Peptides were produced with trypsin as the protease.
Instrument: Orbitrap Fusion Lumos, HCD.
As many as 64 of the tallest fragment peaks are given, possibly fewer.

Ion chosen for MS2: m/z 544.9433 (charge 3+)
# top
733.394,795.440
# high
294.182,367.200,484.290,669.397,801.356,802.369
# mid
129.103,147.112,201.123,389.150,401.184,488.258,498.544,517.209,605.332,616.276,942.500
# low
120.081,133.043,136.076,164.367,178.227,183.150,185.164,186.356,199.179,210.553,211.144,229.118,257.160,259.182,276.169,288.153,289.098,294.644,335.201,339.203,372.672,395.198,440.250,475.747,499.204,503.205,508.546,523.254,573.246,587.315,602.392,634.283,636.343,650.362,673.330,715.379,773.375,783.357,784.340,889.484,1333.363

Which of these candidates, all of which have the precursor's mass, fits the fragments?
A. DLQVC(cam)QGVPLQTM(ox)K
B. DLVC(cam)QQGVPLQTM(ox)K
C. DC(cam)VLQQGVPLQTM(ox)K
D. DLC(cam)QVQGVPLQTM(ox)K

Answer: D

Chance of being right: 99%
What each peak is: y1 (147.112) | y3 (395.198) | y4 (523.254) | y5 (636.343) | y6 (733.394) | y6^2+ (367.200) | y8 (889.484) | b2 (229.118) | b3 (389.150) | b4 (517.209) | b5 (616.276) | b7 (801.356) | y1-H2O (129.103) | y6-CH4SO (669.397) | y6-H2O (715.379) | y6-CH4SO^2+ (335.201) | b4-H2O (499.204) | b7-H2O (783.357) | b7-NH3 (784.340) | a2 (201.123) | int. PLQ (339.203) | int. PLQT (440.250) | immonium C(cam) (133.043)